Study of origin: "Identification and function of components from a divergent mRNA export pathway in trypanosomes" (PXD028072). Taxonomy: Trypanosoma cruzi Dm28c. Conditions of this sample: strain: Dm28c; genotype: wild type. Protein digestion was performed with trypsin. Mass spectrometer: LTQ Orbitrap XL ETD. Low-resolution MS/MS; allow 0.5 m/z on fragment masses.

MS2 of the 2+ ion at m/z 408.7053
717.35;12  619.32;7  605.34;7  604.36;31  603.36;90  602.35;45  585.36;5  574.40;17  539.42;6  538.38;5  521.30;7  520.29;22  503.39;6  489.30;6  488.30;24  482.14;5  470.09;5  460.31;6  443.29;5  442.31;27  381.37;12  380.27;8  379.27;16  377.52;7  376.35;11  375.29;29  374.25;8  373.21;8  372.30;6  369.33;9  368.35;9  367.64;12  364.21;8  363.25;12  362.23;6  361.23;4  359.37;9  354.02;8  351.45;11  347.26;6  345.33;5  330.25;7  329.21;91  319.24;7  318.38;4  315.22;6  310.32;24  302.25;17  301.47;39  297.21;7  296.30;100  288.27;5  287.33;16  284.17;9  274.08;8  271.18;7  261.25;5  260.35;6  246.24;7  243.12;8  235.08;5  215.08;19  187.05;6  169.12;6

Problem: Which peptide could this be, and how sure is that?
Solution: VDC[+57.0215]IPGR (confidence 98%)

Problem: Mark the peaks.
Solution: 329.21 (y3), 442.31 (y4), 602.35 (y5), 717.35 (y6), 359.37 (y6++), 215.08 (b2), 375.29 (b3), 488.30 (b4), 187.05 (a2), 347.26 (a3), 376.35 (b3 13C), 443.29 (y4 13C), 489.30 (b4 13C)

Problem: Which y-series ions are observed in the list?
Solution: y3, y4, y5 and y6.

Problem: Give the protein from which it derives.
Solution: Cytochrome c oxidase subunit 2 (COXII, P98023), residues 168 to 174.